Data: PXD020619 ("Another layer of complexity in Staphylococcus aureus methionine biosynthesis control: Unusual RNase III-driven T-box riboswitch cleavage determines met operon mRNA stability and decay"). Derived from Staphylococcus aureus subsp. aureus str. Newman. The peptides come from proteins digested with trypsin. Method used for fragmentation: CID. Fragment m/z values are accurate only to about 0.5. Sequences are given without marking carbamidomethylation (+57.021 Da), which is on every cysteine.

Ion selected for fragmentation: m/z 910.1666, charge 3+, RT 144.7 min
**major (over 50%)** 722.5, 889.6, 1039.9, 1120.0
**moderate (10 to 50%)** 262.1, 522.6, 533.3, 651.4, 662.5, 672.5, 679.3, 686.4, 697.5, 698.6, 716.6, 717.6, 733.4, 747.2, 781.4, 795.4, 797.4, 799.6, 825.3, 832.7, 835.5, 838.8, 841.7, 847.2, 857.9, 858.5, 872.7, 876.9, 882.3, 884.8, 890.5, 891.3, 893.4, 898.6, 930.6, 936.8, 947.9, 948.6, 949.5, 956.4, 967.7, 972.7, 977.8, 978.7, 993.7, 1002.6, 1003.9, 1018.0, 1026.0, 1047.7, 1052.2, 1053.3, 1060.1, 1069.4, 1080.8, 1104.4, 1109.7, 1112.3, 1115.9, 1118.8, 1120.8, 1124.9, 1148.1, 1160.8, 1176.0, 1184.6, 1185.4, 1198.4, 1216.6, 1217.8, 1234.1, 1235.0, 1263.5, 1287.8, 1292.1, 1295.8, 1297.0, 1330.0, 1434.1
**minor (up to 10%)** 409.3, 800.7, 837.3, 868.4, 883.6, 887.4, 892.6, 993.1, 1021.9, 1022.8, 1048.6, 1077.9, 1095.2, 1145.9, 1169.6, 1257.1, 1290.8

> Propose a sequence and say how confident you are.
AGSPVVLKPSEETPFAAVILAEIFDK (almost certain, 99%)

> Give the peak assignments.
- 262.1: y(2)
- 409.3: y(3)
- 651.4: y(5)
- 722.5: y(6)
- 835.5: y(7)
- 948.6: y(8)
- 1047.7: y(9)
- 1118.8: y(10)
- 1434.1: y(13)
- 717.6: y(13)²⁺
- 1109.7: y(20)²⁺
- 1295.8: b(13)
- 841.7: b(17)²⁺
- 891.3: b(18)²⁺
- 947.9: b(19)²⁺
- 1003.9: b(20)²⁺
- 1039.9: b(21)²⁺
- 1104.4: b(22)²⁺
- 1160.8: b(23)²⁺
- 1234.1: b(24)²⁺
- 930.6: y(8)-H2O
- 949.5: y(8)+i
- 1048.6: y(9)+i

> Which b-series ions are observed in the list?
b13, b17, b18, b19, b20, b21, b22, b23 and b24.

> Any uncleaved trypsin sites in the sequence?
Zero missed sites.